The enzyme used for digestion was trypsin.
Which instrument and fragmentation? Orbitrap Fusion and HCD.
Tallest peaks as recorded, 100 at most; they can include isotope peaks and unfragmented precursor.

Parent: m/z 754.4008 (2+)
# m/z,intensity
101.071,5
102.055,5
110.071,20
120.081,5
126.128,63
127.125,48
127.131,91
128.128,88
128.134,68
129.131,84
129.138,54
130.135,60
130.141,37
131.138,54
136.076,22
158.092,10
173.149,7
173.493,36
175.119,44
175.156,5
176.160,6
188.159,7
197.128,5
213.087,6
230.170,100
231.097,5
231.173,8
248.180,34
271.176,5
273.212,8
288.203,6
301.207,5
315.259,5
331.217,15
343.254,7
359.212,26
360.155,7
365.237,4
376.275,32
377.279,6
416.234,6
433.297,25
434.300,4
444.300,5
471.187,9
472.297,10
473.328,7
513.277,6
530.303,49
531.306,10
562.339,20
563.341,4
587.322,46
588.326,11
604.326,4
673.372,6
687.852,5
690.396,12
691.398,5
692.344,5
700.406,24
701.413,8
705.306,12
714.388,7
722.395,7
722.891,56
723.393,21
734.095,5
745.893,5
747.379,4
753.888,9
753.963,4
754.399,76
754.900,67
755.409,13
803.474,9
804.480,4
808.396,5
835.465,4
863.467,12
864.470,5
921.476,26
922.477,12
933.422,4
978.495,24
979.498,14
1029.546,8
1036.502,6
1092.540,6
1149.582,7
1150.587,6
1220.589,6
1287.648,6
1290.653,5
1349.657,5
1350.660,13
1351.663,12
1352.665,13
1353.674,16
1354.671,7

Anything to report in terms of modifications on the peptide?
Yes, the peptide carries a TMT 6/10/11-plex tag on the N-terminus.

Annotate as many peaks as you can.
230.170 [intact tag]; 127.131 [reporter ion]; 128.128 [reporter ion]; 129.131 [reporter ion]; 754.399 [p²⁺]; 128.134 [reporter ion]; 754.900 [p²⁺ iso1]; 126.128 [reporter ion]; 130.135 [reporter ion]; 129.138 [reporter ion]; 131.138 [reporter ion]; 530.303 [y4]; 127.125 [reporter ion]; 587.322 [b3]; 175.119 [y1]; 130.141 [reporter ion]; 359.212 [b1]; 921.476 [y7]; 700.406 [b4]; 978.495 [b6]; 136.076 [immonium Y]; 331.217 [a1]; 979.498 [b6 iso1]; 755.409 [p²⁺ iso2]; 922.477 [y7 iso1]; 863.467 [b5]; 588.326 [b3 iso1]; 158.092 [y1-NH3]; 472.297 [b2]; 531.306 [y4 iso1]; 701.413 [b4 iso1]; 231.173 [intact tag iso1]; 1149.582 [y9]; 1092.540 [b7]; 1036.502 [y8]; 513.277 [y4-NH3]; 1150.587 [y9 iso1]; 1220.589 [b8]; 288.203 [y2]; 808.396 [y6]; 444.300 [a2]; 271.176 [y2-NH3]; 864.470 [b5 iso1]; 102.055 [immonium E]; 101.071 [immonium Q]; 745.893 [p-NH3²⁺]

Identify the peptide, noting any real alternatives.
[+229.1629]-ELDLYDNQIR
Confidence: 99%

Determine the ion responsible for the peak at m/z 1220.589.
The m/z 1220.589 peak is b8, meaning the first 8 residues (ELDLYDNQ), charge 1+.

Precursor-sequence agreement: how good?
We calculate m/z 754.4013, so the error is -0.7 ppm.

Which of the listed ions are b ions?
b1, b2, b3, b4, b5, b6, b7 and b8.